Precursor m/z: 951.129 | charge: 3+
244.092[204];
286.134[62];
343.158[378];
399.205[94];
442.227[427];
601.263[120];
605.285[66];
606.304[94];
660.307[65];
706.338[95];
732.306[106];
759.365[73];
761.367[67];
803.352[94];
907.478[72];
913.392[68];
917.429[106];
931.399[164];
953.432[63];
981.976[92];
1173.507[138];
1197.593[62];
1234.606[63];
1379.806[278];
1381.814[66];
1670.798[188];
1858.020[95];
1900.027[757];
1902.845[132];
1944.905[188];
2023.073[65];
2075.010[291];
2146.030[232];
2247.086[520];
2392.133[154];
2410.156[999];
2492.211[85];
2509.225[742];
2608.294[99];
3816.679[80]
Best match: DQVVYTAIQYGIDIVNQQAMSDSHR (prob. 99%)
Intensity explained: 73% | Backbone bonds with an ion: 14 of 24 | Protein: Long-chain-fatty-acid--CoA ligase ACSBG2 (Acsbg2, Q2XU92) | Location: 600-624 | Organism: Mus musculus | Neutral mass: 2850.365 Da | Order not fixed by the main ion series: D1-Q2, I8-Q9, G11-V15, N16-Q17, S21-D22, S23-R25
Explained peaks: 399.205 y3 +SHR, 601.263 y5 +SD, 732.306 y6 +M, 803.352 y7 +A, 931.399 y8 +Q, 1173.507 y10 +NQ, 1670.798 y15, 917.429 y16^2+ +Y, 2075.010 y18 +IQ, 2146.030 y19 +A, 2247.086 y20 +T, 2410.156 y21 +Y, 2509.225 y22 +V, 2608.294 y23 +V, 244.092 b2 +DQ, 343.158 b3 +V, 442.227 b4 +V, 605.285 b5 +Y, 706.338 b6 +T, 913.392 y8-H2O, 1944.905 y17-NH3, 2392.133 y21-H2O, 2492.211 y22-NH3, 759.365 b7-H2O

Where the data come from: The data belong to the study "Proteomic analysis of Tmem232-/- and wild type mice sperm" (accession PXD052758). Species sampled: Mus musculus. Recorded for this sample: material: sperm from caudal epididymis; time: 8 weeks old; multiplexed genotypes: Tmem232 knockout and wild type. Protein cleavage by trypsin. Instrument used: timsTOF Pro. The peak lists were processed by MaxQuant, which moves fragments of known charge to their 1+ m/z.